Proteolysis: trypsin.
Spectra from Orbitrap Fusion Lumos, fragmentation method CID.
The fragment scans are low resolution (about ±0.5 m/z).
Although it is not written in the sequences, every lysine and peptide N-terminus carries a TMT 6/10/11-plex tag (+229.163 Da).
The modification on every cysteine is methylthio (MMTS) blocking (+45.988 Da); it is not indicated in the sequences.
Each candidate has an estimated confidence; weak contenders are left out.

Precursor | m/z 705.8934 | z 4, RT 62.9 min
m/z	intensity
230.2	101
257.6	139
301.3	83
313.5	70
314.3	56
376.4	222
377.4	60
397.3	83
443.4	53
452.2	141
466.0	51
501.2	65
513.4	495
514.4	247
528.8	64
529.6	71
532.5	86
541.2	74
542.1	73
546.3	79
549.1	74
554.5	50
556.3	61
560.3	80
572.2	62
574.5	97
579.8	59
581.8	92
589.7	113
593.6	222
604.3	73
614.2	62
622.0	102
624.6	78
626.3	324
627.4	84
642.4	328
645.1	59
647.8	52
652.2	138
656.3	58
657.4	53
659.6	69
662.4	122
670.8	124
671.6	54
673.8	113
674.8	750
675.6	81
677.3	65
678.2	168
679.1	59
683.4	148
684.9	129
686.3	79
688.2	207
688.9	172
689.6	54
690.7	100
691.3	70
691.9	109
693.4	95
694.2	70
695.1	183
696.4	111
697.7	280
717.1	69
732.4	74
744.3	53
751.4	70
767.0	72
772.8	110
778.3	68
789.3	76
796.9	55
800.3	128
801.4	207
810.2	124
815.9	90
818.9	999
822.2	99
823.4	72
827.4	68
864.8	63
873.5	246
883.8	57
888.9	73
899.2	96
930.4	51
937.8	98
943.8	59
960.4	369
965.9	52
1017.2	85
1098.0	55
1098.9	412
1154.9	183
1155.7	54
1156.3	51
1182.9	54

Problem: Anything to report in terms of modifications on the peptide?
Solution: No, nothing to report.

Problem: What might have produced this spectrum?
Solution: AAEAGGNFETTKPGELYIHK, almost certain

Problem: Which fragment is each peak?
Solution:
* 376.4 = y1
* 513.4 = y2
* 626.3 = y3
* 873.5 = y11++
* 937.8 = y12++
* 674.8 = y13+++
* 301.3 = b1
* 501.2 = b3
* 572.2 = b4
* 686.3 = b6
* 800.3 = b7
* 589.7 = b10++
* 818.9 = b12++
* 960.4 = b15++
* 1098.0 = b17++
* 1154.9 = b18++
* 815.9 = b19+++
* 930.4 = b8-NH3
* 377.4 = y1 13C
* 627.4 = y3 13C

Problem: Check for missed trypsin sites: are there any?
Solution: No missed sites.

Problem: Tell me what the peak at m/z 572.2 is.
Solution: What appears at m/z 572.2 is b4, namely the first 4 residues (AAEA), charge 1+.